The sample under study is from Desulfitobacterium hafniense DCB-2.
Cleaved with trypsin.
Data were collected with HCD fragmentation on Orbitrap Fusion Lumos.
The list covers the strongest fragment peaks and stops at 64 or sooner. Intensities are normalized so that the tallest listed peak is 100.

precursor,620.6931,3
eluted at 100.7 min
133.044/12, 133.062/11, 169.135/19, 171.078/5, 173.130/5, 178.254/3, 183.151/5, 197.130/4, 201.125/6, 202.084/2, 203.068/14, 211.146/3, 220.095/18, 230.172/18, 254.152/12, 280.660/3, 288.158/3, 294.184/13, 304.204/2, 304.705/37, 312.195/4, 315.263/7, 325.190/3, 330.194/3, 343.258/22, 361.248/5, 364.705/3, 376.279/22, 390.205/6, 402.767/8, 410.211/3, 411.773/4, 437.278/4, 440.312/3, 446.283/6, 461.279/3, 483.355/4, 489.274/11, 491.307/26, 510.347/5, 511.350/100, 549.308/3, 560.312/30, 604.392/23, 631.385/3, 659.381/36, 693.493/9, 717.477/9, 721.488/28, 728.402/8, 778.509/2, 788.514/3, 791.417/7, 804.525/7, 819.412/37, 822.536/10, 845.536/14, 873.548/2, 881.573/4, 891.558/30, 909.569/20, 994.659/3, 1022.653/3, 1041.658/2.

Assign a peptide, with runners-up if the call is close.
[TMT6plex]-C[Carbamidomethyl]VAVC[Carbamidomethyl]PVGALIDK[TMT6plex] (0.99)

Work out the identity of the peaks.
imm(C(cam)) at 133.044, cleaved tag at 230.172, int PVG at 254.152, y3-NH3^2 at 294.184, int PVGA at 325.190, y1 at 376.279, b1 at 390.205, a2 at 461.279, b2 at 489.274, y2 at 491.307, b3 at 560.312, y3 at 604.392, a4 at 631.385, b4 at 659.381, y4 at 717.477, y5 at 788.514, a5 at 791.417, b5 at 819.412, y6 at 845.536, y8 at 1041.658

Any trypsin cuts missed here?
Zero missed sites.

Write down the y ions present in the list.
y1, y2, y3, y4, y5, y6 and y8.

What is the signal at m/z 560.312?
mz=560.312; ion=b3; description=the first 3 residues (CVA), charge 1+